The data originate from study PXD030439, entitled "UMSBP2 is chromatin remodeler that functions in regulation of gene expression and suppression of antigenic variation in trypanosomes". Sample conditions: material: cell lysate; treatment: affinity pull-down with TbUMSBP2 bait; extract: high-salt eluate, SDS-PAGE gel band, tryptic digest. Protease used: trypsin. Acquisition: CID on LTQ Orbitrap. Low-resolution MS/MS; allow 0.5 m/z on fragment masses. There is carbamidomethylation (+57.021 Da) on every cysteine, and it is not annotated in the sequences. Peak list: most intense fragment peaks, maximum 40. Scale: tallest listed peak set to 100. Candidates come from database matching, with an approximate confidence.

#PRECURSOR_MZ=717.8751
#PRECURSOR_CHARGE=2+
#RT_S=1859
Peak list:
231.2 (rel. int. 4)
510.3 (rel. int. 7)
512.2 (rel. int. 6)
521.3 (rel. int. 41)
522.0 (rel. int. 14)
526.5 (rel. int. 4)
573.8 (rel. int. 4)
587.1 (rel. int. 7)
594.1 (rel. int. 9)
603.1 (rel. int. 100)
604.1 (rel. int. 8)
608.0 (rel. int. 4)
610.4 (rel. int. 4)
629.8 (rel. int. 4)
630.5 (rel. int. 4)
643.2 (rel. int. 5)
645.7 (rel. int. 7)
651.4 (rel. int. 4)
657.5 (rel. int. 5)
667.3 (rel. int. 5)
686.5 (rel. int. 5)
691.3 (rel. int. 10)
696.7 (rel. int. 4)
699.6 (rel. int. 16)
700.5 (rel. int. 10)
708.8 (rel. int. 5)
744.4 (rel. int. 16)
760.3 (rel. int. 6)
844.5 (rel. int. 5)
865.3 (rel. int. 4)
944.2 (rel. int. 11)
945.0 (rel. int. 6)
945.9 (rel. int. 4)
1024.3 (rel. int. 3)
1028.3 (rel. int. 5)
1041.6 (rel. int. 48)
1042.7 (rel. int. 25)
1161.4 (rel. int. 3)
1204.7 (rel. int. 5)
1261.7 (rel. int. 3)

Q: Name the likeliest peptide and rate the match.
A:
1) TEYPSLSFHVVR (99%)

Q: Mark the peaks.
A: y4 at 510.3, y5 at 657.5, y6 at 744.4, y9 at 1041.6, y9++ at 521.3, y10 at 1204.7, y10++ at 603.1, y11++ at 667.3, b6 at 691.3, b10 at 1161.4, y10-H2O++ at 594.1, b7-H2O at 760.3, precursor-H2O++ at 708.8, y9 isotope at 1042.7

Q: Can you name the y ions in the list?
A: y4, y5, y6, y9, y10 and y11.

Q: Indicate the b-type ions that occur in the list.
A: b6 and b10.